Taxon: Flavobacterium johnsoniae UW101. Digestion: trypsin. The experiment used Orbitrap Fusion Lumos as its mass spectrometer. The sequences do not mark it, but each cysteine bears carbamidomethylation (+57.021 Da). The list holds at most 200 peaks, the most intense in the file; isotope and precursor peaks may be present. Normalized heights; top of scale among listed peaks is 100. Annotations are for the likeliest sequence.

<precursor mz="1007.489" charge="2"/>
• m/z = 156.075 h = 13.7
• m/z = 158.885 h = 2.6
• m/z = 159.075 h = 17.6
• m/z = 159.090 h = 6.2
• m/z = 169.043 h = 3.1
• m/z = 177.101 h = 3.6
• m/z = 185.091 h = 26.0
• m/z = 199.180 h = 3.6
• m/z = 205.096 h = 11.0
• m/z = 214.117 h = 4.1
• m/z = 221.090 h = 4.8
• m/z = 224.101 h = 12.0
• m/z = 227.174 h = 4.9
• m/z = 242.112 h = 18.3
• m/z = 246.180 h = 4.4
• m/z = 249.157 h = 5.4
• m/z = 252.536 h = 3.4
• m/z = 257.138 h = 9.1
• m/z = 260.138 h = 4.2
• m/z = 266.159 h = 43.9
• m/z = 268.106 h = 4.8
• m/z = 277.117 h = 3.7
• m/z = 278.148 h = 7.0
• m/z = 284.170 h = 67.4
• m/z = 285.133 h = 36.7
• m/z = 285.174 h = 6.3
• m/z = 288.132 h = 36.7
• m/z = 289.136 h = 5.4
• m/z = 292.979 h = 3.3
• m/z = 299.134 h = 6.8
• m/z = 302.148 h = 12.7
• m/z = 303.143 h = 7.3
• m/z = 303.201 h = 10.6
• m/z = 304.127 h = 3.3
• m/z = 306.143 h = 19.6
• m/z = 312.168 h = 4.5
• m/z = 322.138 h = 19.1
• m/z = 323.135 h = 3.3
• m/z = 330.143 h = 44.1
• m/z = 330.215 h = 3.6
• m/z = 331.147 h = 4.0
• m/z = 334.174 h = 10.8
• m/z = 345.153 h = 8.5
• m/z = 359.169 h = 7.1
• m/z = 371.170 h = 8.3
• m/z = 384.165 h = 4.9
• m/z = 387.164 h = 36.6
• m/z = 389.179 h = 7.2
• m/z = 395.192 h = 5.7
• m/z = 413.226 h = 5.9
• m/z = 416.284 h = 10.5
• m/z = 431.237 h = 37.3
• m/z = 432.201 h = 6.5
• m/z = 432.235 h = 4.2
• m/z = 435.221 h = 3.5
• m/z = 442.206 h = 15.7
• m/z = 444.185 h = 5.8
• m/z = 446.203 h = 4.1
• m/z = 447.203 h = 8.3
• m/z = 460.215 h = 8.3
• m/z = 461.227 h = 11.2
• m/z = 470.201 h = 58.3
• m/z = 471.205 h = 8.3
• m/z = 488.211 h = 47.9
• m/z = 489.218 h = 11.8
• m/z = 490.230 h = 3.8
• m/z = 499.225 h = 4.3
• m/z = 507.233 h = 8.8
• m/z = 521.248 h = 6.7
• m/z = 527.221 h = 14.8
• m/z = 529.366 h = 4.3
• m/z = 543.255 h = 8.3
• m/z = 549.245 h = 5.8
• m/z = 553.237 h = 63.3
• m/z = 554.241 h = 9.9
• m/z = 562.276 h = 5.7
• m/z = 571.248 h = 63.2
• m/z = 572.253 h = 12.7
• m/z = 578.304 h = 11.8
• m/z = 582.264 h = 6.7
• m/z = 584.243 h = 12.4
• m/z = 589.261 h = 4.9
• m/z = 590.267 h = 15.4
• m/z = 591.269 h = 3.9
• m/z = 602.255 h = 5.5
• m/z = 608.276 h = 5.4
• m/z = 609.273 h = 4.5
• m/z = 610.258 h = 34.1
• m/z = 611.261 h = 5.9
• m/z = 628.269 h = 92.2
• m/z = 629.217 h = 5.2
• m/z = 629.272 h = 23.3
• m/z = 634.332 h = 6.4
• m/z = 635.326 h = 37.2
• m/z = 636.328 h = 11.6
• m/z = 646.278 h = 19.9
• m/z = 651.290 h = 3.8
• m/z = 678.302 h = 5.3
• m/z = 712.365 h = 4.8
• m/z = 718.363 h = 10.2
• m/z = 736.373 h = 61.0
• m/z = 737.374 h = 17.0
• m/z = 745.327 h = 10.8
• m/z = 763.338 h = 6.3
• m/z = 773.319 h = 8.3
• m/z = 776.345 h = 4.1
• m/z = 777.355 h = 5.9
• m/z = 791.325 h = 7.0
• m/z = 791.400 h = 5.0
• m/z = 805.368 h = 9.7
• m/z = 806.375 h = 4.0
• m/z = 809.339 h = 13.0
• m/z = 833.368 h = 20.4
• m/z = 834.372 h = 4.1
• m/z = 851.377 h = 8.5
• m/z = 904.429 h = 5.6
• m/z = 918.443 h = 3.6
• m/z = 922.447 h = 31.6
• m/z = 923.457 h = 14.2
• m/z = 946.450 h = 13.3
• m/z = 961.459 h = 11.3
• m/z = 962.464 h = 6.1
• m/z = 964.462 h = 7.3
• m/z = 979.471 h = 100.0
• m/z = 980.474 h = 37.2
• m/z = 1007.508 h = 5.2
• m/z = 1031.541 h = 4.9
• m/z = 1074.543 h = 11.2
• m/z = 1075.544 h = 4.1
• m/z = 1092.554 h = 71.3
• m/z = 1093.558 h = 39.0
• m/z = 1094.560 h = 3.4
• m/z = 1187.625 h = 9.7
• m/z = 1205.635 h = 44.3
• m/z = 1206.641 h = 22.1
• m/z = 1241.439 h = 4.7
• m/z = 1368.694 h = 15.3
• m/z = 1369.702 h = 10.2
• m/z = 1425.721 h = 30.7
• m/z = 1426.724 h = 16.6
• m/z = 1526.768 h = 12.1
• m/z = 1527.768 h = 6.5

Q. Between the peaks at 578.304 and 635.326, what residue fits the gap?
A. Peak-to-peak difference 57.022; matches glycine (G), residue mass 57.021.

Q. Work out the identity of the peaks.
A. y2+ 284.17, y3+ 431.24, y4+ 578.30, y5+ 635.33, y6+ 736.37, y7+ 922.45, y8+ 979.47, y9+ 1092.55, y10+ 1205.64, y11+ 1368.69, y12+ 1425.72, y13+ 1526.77, b3+ 330.14, b4+ 387.16, b5+ 488.21, b6+ 589.26, b7+ 646.28, b8+ 809.34, y2-H2O+ 266.16, y3-H2O+ 413.23, y6-H2O+ 718.36, y8-H2O+ 961.46, y9-H2O+ 1074.54, y10-H2O+ 1187.63, b5-H2O+ 470.20, b6-H2O+ 571.25, b7-H2O+ 628.27, b8-H2O+ 791.33, a3+ 302.15, a4+ 359.17, a5+ 460.22, internal GT 159.08, internal FG-CO 177.10, internal LL-CO 199.18, internal FG 205.10, internal GY 221.09, internal LL 227.17, internal FH-CO 257.14, internal WT-CO 260.14, internal FH 285.13, internal WT 288.13, internal TGY-H2O 304.13, internal FGT 306.14, internal TGY 322.14, internal GYL 334.17, internal GWT 345.15, internal FFH 432.20, internal TGYL 435.22, internal GFFH 489.22, imm W 159.09, y2+ 13C 285.17, internal WT 13C 289.14, b3+ 13C 331.15, b5-H2O+ 13C 471.21, b6-H2O+ 13C 572.25, b7-H2O+ 13C 629.27, y5+ 13C 636.33, y6+ 13C 737.37, y7+ 13C 923.46, y8-H2O+ 13C 962.46, y8+ 13C 980.47, y9-H2O+ 13C 1075.54, y9+ 13C 1093.56, y9+ 13C2 1094.56, y10+ 13C 1206.64, y11+ 13C 1369.70, y12+ 13C 1426.72, y13+ 13C 1527.77

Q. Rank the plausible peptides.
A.
- [Gln->pyro-Glu]-QAFGTTGYLLGWTGFFHK, probability 99%

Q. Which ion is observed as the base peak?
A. The peak at m/z 979.471 comes from y8+, that is, the last 8 residues (GWTGFFHK), charge 1+.